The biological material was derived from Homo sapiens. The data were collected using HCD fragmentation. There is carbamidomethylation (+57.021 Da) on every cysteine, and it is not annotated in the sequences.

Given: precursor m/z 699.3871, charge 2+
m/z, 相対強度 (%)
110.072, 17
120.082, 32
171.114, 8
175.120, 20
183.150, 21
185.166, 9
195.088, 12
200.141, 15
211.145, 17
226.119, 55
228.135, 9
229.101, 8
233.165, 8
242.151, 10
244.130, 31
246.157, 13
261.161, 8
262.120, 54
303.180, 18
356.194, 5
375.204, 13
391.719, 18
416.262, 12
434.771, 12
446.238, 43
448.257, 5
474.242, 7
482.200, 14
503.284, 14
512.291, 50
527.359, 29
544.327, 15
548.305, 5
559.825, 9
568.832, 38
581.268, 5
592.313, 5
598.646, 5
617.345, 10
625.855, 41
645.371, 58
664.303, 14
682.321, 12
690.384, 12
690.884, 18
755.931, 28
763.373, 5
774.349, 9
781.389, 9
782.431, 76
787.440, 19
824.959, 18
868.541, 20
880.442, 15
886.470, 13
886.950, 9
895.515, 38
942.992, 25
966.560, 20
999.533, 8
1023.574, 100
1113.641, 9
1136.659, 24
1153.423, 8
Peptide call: FNIGALHTQIGAR (prob. 99%)
Precursor error: +1.5 ppm
Matched intensity: 61%
Order taken from the database: none
Annotated peaks:
ion	m/z
immonium H	110.072
immonium F	120.082
IG internal	171.114
y1+	175.120
NI-CO internal	200.141
NI internal	228.135
QI internal	242.151
y2+	246.157
b2+	262.120
y3+	303.180
NIGA internal	356.194
b3+	375.204
y7++	391.719
y4+	416.262
y8++	448.257
y10-H2O++	503.284
y10++	512.291
y5+	544.327
b10++	548.305
y11-H2O++	559.825
y11++	568.832
y12-NH3++	617.345
y12++	625.855
y6+	645.371
precursor-H2O++	690.384
precursor-H2O++ isotope	690.884
y7+	782.431
y8+	895.515
y9+	966.560
y10+	1023.574
y11+	1136.659